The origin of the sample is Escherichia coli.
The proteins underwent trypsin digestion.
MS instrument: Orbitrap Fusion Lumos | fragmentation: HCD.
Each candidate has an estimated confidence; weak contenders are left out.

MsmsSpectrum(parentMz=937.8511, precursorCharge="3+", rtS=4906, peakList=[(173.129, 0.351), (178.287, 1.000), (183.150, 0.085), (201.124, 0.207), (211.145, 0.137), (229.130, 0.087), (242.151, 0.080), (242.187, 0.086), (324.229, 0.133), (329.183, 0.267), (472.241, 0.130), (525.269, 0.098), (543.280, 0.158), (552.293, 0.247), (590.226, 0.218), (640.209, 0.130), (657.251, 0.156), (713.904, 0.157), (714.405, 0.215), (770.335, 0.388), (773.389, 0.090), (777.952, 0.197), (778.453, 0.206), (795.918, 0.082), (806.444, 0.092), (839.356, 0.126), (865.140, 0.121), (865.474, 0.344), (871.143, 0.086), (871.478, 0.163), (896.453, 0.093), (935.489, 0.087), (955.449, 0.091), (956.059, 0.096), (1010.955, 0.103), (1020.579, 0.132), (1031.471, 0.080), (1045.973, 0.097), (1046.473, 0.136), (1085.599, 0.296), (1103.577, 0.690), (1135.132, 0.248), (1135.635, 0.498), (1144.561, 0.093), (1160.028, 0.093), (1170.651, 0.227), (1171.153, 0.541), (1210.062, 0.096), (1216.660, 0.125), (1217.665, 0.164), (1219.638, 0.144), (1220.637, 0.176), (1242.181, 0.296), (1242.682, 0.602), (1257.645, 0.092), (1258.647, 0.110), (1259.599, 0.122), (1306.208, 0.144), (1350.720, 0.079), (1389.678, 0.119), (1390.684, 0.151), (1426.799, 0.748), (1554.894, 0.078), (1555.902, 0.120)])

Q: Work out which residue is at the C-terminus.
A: Lysine, i.e. K.

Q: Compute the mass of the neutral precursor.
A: 2810.531 Da = 3 × (m/z − 1.00728).

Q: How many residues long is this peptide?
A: Length: 25 residues.

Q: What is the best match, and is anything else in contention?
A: SLQE[Methyl]AVMEEIIKPILPAEWLTSATK
P(correct): 0.90

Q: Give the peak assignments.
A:
m/z 1426.799: y13+
m/z 1103.577: y10+
m/z 1242.682: y22++ M+1
m/z 1171.153: y21++ M+1
m/z 1135.635: y20++ M+1
m/z 173.129: a2+
m/z 1242.181: y22++
m/z 1085.599: y19++
m/z 329.183: b3+
m/z 1135.132: y20++
m/z 552.293: y10++
m/z 1170.651: y21++
m/z 714.405: y13++ M+1
m/z 201.124: b2+
m/z 778.453: y14++ M+1
m/z 777.952: y14++
m/z 1217.665: y11+ M+1
m/z 871.478: y23+++ M+1
m/z 543.280: b5+
m/z 713.904: y13++
m/z 1306.208: y23++
m/z 211.145: internal PI
m/z 324.229: internal PIL
m/z 472.241: b4+
m/z 1216.660: y11+
m/z 1555.902: y14+ M+1
m/z 1258.647: b11+ M+1
m/z 525.269: b5-H2O+
m/z 1144.561: b10+
m/z 806.444: y7+
m/z 1257.645: b11+
m/z 773.389: b7+
m/z 935.489: y8+
m/z 871.143: y23+++
m/z 242.187: internal IK
m/z 183.150: internal PI-CO
m/z 242.151: internal LQ
m/z 1031.471: b9+
m/z 1554.894: y14+